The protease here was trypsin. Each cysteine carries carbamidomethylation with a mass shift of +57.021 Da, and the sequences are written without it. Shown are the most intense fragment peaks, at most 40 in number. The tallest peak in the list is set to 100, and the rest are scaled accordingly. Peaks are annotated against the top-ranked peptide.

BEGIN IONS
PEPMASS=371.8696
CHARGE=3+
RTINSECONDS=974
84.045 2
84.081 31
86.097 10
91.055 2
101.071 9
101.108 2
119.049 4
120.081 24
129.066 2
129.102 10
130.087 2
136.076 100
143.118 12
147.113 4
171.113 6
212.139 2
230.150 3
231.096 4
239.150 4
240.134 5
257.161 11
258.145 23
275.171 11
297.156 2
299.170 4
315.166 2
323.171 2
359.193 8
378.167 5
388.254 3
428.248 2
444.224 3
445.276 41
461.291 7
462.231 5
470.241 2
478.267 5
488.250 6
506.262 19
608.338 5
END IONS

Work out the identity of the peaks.
  147.113 y1
  275.171 y2
  388.254 y3
  445.276 y4
  608.338 y5
  230.150 b2
  359.193 b3
  506.262 b4
  129.102 y1-H2O
  130.087 y1-NH3
  257.161 y2-H2O
  258.145 y2-NH3
  428.248 y4-NH3
  212.139 b2-H2O
  488.250 b4-H2O
  101.108 a1
  478.267 a4
  143.118 int. GI-CO
  171.113 int. GI
  231.096 int. TE
  299.170 int. GIQ
  378.167 int. TEF
  462.231 int. YGIQ
  84.045 Imm-E-H2O
  84.081 Imm-K-NH3
  86.097 Imm-L/I
  101.071 Imm-Q
  120.081 Imm-F
  136.076 Imm-Y

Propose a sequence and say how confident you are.
KTEFYGIQK
Estimated confidence: 99%
Could also be: nothing close

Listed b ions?
b2, b3 and b4.

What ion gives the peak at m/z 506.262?
The peak at m/z 506.262 is the ion b4, which here means the first 4 residues (KTEF), charge 1+.